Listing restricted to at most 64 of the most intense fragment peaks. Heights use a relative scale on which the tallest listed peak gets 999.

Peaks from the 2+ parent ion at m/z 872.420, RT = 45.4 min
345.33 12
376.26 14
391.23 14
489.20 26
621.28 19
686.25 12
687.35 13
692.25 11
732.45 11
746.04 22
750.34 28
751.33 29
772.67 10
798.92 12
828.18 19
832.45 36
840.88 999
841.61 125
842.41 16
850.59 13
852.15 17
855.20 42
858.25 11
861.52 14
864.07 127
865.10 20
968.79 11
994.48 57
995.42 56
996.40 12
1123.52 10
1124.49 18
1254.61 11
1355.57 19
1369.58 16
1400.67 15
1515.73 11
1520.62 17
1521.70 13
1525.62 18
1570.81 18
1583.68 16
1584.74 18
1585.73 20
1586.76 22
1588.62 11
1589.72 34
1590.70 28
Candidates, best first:
#1 [TMTpro]-ANQNFDEM[Oxidation]EGIR [0.90]
Elemental formula: C66[13C]7H115N19[15N]2O26S
Explained intensity: 1%
Bonds covered: 1 of 11
Measured neutral mass: 1742.825 Da
Peak identities:
- y6, 750.34

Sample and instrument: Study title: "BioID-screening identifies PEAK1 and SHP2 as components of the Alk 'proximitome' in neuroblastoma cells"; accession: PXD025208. The sample originates from Homo sapiens. Proteins were cut into peptides with trypsin. Precursors were fragmented using CID; instrument: Orbitrap Fusion Lumos. Expect fragment mass errors of up to 0.5 m/z.